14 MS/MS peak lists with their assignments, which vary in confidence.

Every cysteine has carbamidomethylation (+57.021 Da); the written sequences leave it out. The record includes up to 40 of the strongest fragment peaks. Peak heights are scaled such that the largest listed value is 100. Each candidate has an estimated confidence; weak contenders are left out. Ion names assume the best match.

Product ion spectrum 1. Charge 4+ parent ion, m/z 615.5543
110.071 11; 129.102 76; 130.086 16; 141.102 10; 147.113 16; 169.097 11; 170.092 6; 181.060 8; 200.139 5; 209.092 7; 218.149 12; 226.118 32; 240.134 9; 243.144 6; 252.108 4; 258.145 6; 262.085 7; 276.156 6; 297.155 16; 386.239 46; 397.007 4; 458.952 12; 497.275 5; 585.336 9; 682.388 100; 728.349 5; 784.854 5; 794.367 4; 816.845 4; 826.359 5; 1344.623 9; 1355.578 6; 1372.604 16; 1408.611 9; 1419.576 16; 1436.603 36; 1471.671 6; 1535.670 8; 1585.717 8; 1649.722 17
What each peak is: imm. H = 110.07, y1-H2O = 129.10, y1-NH3 = 130.09, int. PA-CO = 141.10, y1 = 147.11, int. PA = 169.10, y2-H2O = 200.14, y2 = 218.15, int. QP = 226.12, int. PAA = 240.13, int. NK = 243.14, int. NH = 252.11, b2 = 262.09, int. PAQ = 297.16, y4 = 386.24, y5-NH3 = 497.28, y6 = 585.34, y7 = 682.39, b15-NH3++ = 816.85, b13-CH4SO = 1372.60, a13 = 1408.61, b13-NH3 = 1419.58, b13 = 1436.60, b14-CH4SO = 1471.67, b14 = 1535.67, b15-CH4SO = 1585.72, b15 = 1649.72
Candidate: NM(ox)NHGQGGQRPNEVNKPAQPAAK - 90%
PTMs: oxidation on M2
Chemical formula: C100H163N37O34S
Calculated monoisotopic mass: 2458.1884 Da
Intensity explained: 86%
Observed mass: 2458.188 Da

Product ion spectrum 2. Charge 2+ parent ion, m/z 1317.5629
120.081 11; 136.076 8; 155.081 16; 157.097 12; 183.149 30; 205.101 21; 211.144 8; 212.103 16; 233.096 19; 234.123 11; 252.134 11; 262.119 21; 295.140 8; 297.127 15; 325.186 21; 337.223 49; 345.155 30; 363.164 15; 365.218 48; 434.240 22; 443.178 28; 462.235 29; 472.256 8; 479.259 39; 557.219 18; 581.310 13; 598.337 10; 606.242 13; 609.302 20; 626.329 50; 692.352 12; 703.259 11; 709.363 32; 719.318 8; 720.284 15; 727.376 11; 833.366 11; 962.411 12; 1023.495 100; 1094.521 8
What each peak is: imm. F = 120.08, imm. Y = 136.08, b2 = 212.10, int. PGP = 252.13, b3-H2O = 295.14, y2 = 297.13, int. PIN = 325.19, int. NFT-H2O = 345.16, int. NFT = 363.16, int. PGPI = 365.22, int. PTED = 443.18, int. PINF = 472.26, int. PGPIN = 479.26, b5 = 557.22, int. PTEDY = 606.24, int. PGPINF = 626.33, b6-NH3 = 703.26, b6 = 720.28, b7 = 833.37, b8 = 962.41, y9 = 1023.50, y10 = 1094.52
Candidate: NPTEDYLEGMM(ox)NEAPGPINFTMF - 50%; alternatively NPTEDYLEGM(ox)MNEAPGPINFTMF - 40%
The doubt is over which residue is modified.
Observed mass: 2633.111 Da

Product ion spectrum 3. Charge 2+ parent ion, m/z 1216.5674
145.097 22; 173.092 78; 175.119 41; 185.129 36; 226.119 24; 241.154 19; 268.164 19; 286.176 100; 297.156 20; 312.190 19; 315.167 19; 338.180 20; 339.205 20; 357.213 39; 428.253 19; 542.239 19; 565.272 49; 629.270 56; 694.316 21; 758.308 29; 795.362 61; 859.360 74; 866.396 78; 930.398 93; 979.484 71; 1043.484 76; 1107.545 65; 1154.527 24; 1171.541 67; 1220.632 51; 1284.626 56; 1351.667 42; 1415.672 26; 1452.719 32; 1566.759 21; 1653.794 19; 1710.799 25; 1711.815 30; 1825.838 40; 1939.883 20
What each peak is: a2 = 145.10, b2 = 173.09, y1 = 175.12, int. AL = 185.13, b3-H2O = 268.16, b3 = 286.18, y2 = 338.18, b4-H2O = 339.21, b4 = 357.21, b5 = 428.25, y4 = 542.24, y5-CH4SO = 565.27, y5 = 629.27, y6-CH4SO = 694.32, y6 = 758.31, y7-CH4SO = 795.36, y7 = 859.36, y8-CH4SO = 866.40, y8 = 930.40, y9-CH4SO = 979.48, y9 = 1043.48, y10-CH4SO = 1107.55, y10 = 1171.54, y11-CH4SO = 1220.63, y11 = 1284.63, y12-CH4SO = 1351.67, y12 = 1415.67, y13-CH4SO = 1452.72, y14-CH4SO = 1566.76, y15-CH4SO = 1653.79, y17-CH4SO = 1825.84, y18-CH4SO = 1939.88
Candidate: TALAANN(deam)GSNTMLQLATESGM(ox)YR picked at isotope +1 - 60%; alternatively TALAAN(deam)NGSNTMLQLATESGM(ox)YR picked at isotope +1 - 15%; alternatively TALAANNGSN(deam)TMLQLATESGM(ox)YR picked at isotope +1 - 10%
Observed mass: 2431.120 Da (M+1 peak)

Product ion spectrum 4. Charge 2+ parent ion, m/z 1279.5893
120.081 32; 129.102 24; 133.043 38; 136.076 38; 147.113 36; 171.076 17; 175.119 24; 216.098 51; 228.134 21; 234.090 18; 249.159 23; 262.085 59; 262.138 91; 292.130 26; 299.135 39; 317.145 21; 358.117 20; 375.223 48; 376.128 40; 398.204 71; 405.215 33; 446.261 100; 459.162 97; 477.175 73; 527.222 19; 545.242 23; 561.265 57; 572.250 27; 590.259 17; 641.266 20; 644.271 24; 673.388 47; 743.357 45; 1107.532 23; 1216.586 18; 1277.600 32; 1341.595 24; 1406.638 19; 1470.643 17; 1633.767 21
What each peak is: y1-H2O = 129.10, a1 = 133.04, y1 = 147.11, int. TN = 216.10, int. LN = 228.13, a2 = 234.09, b2 = 262.09, y2 = 262.14, int. TNT-H2O = 299.14, int. TNT = 317.15, b3-H2O = 358.12, y3 = 375.22, b3 = 376.13, y4 = 446.26, b4-H2O = 459.16, b4 = 477.18, b5-H2O = 572.25, b5 = 590.26, b6-NH3 = 644.27, y6 = 673.39, y9 = 1107.53, y11-CH4SO = 1277.60, y11 = 1341.60, y12-CH4SO = 1406.64, y12 = 1470.64, y14-CH4SO = 1633.77
Candidate: CTNTLASLNLESM(ox)TW(diox)DNIALDK - 85%
PTMs: oxidation on M13 and dioxidation on W15
Chemical formula: C106H172N28O41S2
Calculated monoisotopic mass: 2557.1676 Da
Intensity explained: 70%
Observed mass: 2557.164 Da

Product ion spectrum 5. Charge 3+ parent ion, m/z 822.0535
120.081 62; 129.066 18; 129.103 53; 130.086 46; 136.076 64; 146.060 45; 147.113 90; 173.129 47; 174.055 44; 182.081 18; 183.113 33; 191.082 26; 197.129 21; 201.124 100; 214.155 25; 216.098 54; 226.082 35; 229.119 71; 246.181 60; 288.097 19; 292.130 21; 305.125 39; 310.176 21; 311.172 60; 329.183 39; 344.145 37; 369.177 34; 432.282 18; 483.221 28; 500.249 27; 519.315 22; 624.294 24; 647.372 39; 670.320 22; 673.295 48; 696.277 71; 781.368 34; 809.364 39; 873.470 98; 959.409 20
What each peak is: imm. F = 120.08, int. GA = 129.07, y1-H2O = 129.10, y1-NH3 = 130.09, imm. Y = 136.08, y1 = 147.11, y3++ = 173.13, b2-H2O = 183.11, b2 = 201.12, int. SQ = 216.10, int. ID = 229.12, y2 = 246.18, int. YQ = 292.13, b3-H2O = 311.17, b3 = 329.18, y4 = 432.28, y5 = 519.32, y7 = 647.37, b6 = 696.28, a7 = 781.37, b7 = 809.36, y9 = 873.47
Candidate: LSQIDDLYQEFNTPEGASSVVK, carrying an aluminium ion in place of three protons (+23.958 Da) at an undetermined site - 90%
Observed mass: 2463.139 Da

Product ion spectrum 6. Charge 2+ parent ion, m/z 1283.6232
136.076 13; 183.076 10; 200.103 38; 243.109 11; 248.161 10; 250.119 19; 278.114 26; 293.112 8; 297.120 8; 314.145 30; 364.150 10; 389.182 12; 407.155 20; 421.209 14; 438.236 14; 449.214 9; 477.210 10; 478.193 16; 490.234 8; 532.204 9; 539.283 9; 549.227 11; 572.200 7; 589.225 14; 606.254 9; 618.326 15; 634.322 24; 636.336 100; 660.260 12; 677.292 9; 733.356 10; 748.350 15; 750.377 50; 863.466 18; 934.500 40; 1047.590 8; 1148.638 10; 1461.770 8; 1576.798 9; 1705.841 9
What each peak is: imm. Y = 136.08, b2-NH3 = 183.08, b2 = 200.10, int. QN = 243.11, y2 = 248.16, int. NY-CO = 250.12, int. NY = 278.11, int. YE = 293.11, b3-NH3 = 297.12, b3 = 314.15, int. YEA = 364.15, int. PTW(kyn) = 389.18, int. NYE = 407.16, y3-NH3 = 421.21, y3 = 438.24, a4 = 449.21, b4 = 477.21, int. NYEA = 478.19, y4 = 539.28, b5-NH3 = 589.23, b5 = 606.25, y5-H2O = 618.33, y5 = 636.34, b6-NH3 = 660.26, b6 = 677.29, y6-NH3 = 733.36, y6 = 750.38, y7 = 863.47, y8 = 934.50, y9 = 1047.59, y10 = 1148.64, y13 = 1461.77, y14 = 1576.80, y15 = 1705.84
Candidate: AQNYEAALEDANQTIALNPTW(kyn)TK - 90%
PTMs: oxidation to kynurenine on W21
Chemical formula: C111H172N30O40
Calculated monoisotopic mass: 2565.2347 Da
Intensity explained: 89%
Observed mass: 2565.232 Da

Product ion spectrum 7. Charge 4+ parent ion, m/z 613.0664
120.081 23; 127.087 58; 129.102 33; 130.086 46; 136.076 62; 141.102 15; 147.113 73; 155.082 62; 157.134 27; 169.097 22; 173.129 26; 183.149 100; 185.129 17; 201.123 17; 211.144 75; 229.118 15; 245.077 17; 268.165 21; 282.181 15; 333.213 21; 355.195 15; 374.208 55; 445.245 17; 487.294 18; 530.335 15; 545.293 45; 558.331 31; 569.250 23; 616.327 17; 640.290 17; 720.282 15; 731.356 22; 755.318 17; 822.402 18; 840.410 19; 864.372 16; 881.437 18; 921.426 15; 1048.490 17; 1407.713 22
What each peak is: a2 = 127.09, y1-H2O = 129.10, y1-NH3 = 130.09, imm. Y = 136.08, int. AP-CO = 141.10, y1 = 147.11, b2 = 155.08, int. AI-CO = 157.13, int. AP = 169.10, int. LS-CO = 173.13, int. PL-CO = 183.15, int. AI = 185.13, int. LS = 201.12, int. PL = 211.14, int. ID = 229.12, int. DE = 245.08, b3 = 268.17, int. IAP = 282.18, y3 = 333.21, b4 = 355.20, int. PLY = 374.21, int. APLY = 445.25, int. PLYL = 487.29, y5 = 545.29, int. PLYLA = 558.33, y6 = 616.33, y7 = 755.32, b9-H2O = 822.40, b9 = 840.41, y9-H2O = 921.43, y13-H2O = 1407.71
Candidate: GPLSIDEGAIAPLYLALDAPDSVK plus an aluminium ion in place of three protons (+23.958 Da), site not determined - 40%
Observed mass: 2448.236 Da

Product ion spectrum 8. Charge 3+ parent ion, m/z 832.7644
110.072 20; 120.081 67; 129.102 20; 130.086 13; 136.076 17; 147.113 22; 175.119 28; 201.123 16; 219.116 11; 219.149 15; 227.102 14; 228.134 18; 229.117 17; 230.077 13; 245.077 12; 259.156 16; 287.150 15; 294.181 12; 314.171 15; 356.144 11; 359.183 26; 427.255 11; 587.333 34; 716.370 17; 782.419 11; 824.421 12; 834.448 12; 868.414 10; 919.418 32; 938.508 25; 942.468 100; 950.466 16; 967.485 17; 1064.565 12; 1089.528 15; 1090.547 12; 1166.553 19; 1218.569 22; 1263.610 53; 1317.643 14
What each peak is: imm. F = 120.08, y1 = 175.12, int. VE-CO = 201.12, int. PE = 227.10, b2 = 228.13, int. VE = 229.12, int. PEE = 356.14, y2-H2O = 359.18, int. DVIV = 427.26, y4 = 587.33, y5 = 716.37, b8 = 868.41, y7 = 942.47, b9-NH3 = 950.47, b9 = 967.49, y8 = 1089.53, y9 = 1218.57, y10 = 1317.64
Candidate: LNTPQAQDVIVVEFPEEPLW(ox)R - 60%; alternatively LNTPQAQDVIVVEFPEEP(ox)LWR - 10%
The doubt is over which residue is modified.
Observed mass: 2495.271 Da

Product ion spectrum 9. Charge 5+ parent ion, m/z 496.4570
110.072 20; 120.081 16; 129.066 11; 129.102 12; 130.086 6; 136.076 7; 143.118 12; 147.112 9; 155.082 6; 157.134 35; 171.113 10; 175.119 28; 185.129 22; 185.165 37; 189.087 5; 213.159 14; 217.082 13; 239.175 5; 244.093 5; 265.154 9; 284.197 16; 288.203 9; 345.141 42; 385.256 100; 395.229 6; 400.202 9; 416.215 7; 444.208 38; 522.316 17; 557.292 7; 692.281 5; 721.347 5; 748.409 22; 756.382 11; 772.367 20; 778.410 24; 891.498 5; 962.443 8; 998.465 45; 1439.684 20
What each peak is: imm. H = 110.07, int. VA-CO = 143.12, int. AL-CO = 157.13, int. VA = 171.11, y1 = 175.12, int. AL = 185.13, int. VI-CO = 185.17, a2 = 189.09, int. VI = 213.16, b2 = 217.08, int. DQ = 244.09, int. ALV = 284.20, y2 = 288.20, b3 = 345.14, y3 = 385.26, a4 = 416.22, b4 = 444.21, y4 = 522.32, b5 = 557.29, y6 = 748.41, b7 = 756.38, y8 = 998.47, y12 = 1439.68
Candidate: TDQVIQALVALVNDPEPEHPLR with an aluminium ion in place of three protons (+23.958 Da) (unlocalised) - 90%
Observed mass: 2477.249 Da

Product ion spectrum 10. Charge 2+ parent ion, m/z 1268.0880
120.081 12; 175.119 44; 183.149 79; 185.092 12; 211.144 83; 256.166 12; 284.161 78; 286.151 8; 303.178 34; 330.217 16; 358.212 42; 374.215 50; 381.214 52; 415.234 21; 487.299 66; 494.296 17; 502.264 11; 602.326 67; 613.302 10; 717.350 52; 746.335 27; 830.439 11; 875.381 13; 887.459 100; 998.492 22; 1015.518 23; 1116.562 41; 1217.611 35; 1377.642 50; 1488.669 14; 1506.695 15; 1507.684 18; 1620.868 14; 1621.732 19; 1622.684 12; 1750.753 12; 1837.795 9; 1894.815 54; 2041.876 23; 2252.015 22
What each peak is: imm. F = 120.08, y1 = 175.12, int. PL-CO = 183.15, b2 = 185.09, int. PL = 211.14, a3 = 256.17, b3 = 284.16, y2-NH3 = 286.15, y2 = 303.18, int. PLF = 358.21, y3 = 374.22, b4 = 381.21, int. PLFG = 415.23, y4 = 487.30, b5 = 494.30, int. PLFGS = 502.26, y5 = 602.33, y6 = 717.35, y7 = 830.44, y8 = 887.46, y9-NH3 = 998.49, y9 = 1015.52, y10 = 1116.56, y11 = 1217.61, y12 = 1377.64, y13-H2O = 1488.67, y13 = 1506.70, y15 = 1750.75, y16 = 1837.80, y17 = 1894.82, y18 = 2041.88, y20 = 2252.02
Candidate: (fo)-GVVPLFGSEDECTTQGLDDLAQR - 90%
PTMs: formylation on the N-terminus
Chemical formula: C106H167N29O41S
Calculated monoisotopic mass: 2534.1595 Da
Intensity explained: 90%
Observed mass: 2534.161 Da

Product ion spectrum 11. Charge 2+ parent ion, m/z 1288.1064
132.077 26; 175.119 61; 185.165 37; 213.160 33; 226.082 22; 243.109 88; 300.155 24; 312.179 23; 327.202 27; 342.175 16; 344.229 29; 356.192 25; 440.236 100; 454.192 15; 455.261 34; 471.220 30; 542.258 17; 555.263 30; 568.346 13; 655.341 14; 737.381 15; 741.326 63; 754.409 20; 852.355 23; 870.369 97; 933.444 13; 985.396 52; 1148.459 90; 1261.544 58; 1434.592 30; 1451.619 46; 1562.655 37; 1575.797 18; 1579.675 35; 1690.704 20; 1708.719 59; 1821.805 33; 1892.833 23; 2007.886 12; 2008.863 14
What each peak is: y1 = 175.12, a2 = 185.17, b2 = 213.16, int. NQ = 243.11, int. LDA = 300.16, y2 = 312.18, b3 = 327.20, int. VNQ = 342.18, int. NQL = 356.19, y3 = 440.24, b4 = 455.26, int. NQLD = 471.22, y4 = 555.26, b5 = 568.35, b7-NH3 = 737.38, y6 = 741.33, b7 = 754.41, y7-H2O = 852.36, y7 = 870.37, y8 = 985.40, y9 = 1148.46, y10 = 1261.54, y11-NH3 = 1434.59, y11 = 1451.62, y12-NH3 = 1562.66, y12 = 1579.68, y13-H2O = 1690.70, y13 = 1708.72, y14 = 1821.81, y15 = 1892.83
Candidate: LVNQLDALEQW(kyn)LYDEGEDQHR - 90%
PTMs: oxidation to kynurenine on W11
Chemical formula: C111H167N31O40
Calculated monoisotopic mass: 2574.1987 Da
Intensity explained: 87%
Observed mass: 2574.198 Da

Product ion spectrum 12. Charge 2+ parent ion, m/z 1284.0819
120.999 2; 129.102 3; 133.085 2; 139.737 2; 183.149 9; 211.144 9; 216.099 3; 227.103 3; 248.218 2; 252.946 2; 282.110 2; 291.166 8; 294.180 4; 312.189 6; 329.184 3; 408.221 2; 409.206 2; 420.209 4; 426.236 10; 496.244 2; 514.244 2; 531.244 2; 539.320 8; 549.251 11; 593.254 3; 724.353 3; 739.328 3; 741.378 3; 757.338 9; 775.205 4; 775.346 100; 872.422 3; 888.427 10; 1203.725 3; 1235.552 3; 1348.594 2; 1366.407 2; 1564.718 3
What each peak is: y1-H2O = 129.10, int. PL-CO = 183.15, int. PL = 211.14, int. TN = 216.10, int. PE = 227.10, b3-H2O = 282.11, y3 = 291.17, int. PLT-H2O = 294.18, int. PLT = 312.19, int. LTN = 329.18, y4 = 420.21, int. PLTN = 426.24, b5-H2O = 496.24, b5 = 514.24, y5-H2O = 531.24, int. PLTNI = 539.32, y5 = 549.25, b7-NH3 = 724.35, y13++ = 739.33, b7 = 741.38, y7-H2O = 757.34, y7 = 775.35, b8 = 872.42, y8 = 888.43, y11 = 1235.55, y14 = 1564.72
Candidate: N(deam)SPLTNIMMSELSEMIPEEEGSK - 95%
PTMs: deamidation on N1
Chemical formula: C106H175N25O42S3
Calculated monoisotopic mass: 2566.1489 Da
Intensity explained: 89%
Observed mass: 2566.149 Da

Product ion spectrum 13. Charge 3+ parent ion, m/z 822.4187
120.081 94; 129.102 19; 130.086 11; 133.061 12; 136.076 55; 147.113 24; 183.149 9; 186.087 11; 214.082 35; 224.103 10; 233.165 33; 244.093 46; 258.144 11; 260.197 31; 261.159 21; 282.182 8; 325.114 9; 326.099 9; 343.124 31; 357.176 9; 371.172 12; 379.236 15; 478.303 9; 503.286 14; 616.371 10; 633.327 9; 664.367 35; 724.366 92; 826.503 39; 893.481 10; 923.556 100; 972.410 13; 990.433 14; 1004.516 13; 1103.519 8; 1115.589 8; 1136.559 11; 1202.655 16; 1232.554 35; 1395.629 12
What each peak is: imm. F = 120.08, y1-H2O = 129.10, y1-NH3 = 130.09, imm. Y = 136.08, y1 = 147.11, a2 = 233.17, y2 = 260.20, b2 = 261.16, int. PLA = 282.18, int. AVAD = 357.18, int. PPLA = 379.24, int. PPLAV = 478.30, y6 = 616.37, y8 = 826.50, y9 = 923.56, b8 = 990.43, b9 = 1103.52, b10 = 1232.55, b11 = 1395.63
Candidate: LFADESHW(kyn)LEYFPPLAVADLK - 80%
Observed mass: 2464.234 Da

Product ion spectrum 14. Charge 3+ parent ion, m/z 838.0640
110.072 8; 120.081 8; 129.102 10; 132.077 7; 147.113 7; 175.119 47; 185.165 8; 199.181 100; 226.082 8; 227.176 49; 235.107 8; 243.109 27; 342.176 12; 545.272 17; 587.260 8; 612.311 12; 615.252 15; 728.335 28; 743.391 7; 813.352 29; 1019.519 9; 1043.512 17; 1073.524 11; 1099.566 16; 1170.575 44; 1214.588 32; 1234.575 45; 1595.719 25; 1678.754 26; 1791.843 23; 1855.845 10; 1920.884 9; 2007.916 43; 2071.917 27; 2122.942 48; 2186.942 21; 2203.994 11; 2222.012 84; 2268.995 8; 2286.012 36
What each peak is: imm. H = 110.07, y1 = 175.12, a2 = 199.18, b2 = 227.18, y5 = 612.31, y6-NH3 = 813.35, y8 = 1099.57, y9 = 1214.59, y12 = 1595.72, y13-CH4SO = 1678.75, y14-CH4SO = 1791.84, y14 = 1855.85, y15-CH4SO = 1920.88, y16-CH4SO = 2007.92, y16 = 2071.92, y17-CH4SO = 2122.94, y17 = 2186.94, y18-CH4SO = 2222.01, y18-NH3 = 2269.00, y18 = 2286.01
Candidate: IIVDSEIM(ox)HEDDRLW(diox)PQPDR - 40%
Observed mass: 2511.170 Da

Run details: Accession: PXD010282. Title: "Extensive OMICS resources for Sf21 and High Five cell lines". Organisms in this study: Spodoptera frugiperda and Trichoplusia ni. The proteins had been digested by trypsin. Fragments with a clear isotope pattern were recalculated as singly charged ions.